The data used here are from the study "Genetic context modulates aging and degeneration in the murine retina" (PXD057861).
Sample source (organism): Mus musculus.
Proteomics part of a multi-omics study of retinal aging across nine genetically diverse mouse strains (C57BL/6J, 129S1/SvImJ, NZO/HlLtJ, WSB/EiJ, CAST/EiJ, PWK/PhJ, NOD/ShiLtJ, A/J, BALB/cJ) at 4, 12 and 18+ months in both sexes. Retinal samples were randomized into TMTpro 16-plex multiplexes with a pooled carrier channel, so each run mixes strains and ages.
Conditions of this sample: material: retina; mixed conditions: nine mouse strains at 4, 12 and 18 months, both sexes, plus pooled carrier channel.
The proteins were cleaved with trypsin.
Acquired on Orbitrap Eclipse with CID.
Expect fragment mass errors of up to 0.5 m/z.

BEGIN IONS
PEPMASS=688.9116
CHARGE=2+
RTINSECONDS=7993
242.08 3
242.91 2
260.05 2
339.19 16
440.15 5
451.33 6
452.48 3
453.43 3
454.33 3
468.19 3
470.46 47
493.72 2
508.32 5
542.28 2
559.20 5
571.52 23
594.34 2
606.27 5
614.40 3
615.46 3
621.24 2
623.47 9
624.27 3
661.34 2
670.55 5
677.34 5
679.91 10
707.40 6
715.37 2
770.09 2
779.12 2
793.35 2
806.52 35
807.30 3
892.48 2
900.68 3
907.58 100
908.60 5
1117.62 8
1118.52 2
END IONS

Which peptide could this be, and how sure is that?
[+304.2071]-GMTLVTPLQL [high]

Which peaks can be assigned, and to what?
260.05 -> y2, 453.43 -> y4-NH3, 470.46 -> y4, 571.52 -> y5, 594.34 -> b3, 670.55 -> y6, 679.91 -> precursor-H2O++, 707.40 -> b4, 806.52 -> b5, 907.58 -> b6, 908.60 -> b6 isotope, 1117.62 -> b8, 1118.52 -> b8 isotope

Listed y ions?
y2, y4, y5 and y6.

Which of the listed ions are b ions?
b3, b4, b5, b6 and b8.